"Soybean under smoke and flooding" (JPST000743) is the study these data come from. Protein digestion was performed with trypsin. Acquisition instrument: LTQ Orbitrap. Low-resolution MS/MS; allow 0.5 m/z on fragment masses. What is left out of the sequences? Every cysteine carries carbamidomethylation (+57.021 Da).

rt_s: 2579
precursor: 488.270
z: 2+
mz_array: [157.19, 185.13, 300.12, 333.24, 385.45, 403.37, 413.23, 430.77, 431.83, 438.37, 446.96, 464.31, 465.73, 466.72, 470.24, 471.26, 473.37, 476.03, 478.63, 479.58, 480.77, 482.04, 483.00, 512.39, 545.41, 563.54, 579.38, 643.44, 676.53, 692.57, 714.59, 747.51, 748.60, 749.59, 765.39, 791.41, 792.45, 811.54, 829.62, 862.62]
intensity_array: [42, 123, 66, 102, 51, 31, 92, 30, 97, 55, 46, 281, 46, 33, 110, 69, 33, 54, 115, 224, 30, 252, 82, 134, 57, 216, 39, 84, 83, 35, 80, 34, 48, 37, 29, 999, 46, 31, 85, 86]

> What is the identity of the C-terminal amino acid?
Lysine, i.e. K.

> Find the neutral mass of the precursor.
The expression (m/z − 1.00728) × 2 evaluates to 974.525 Da.

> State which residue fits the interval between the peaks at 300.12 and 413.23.
The spacing comes out at 113.11. That corresponds to leucine or isoleucine (L/I), residue mass 113.08.

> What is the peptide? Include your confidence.
#1 LADLVMWK 0.90

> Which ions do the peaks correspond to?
{"157.19": "a2+", "185.13": "b2+", "300.12": "b3+", "333.24": "y2+", "413.23": "b4+", "431.83": "y7++", "464.31": "y3+", "479.58": "precursor-H2O++", "512.39": "b5+", "545.41": "y4-H2O+", "563.54": "y4+", "643.44": "b6+", "676.53": "y5+", "791.41": "y6+", "792.45": "y6+ isotope", "811.54": "b7-H2O+", "829.62": "b7+", "862.62": "y7+"}

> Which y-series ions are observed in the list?
y2, y3, y4, y5, y6 and y7.

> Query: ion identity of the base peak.
The ion y6+ gives the peak at m/z 791.41; it corresponds to the last 6 residues (DLVMWK), charge 1+.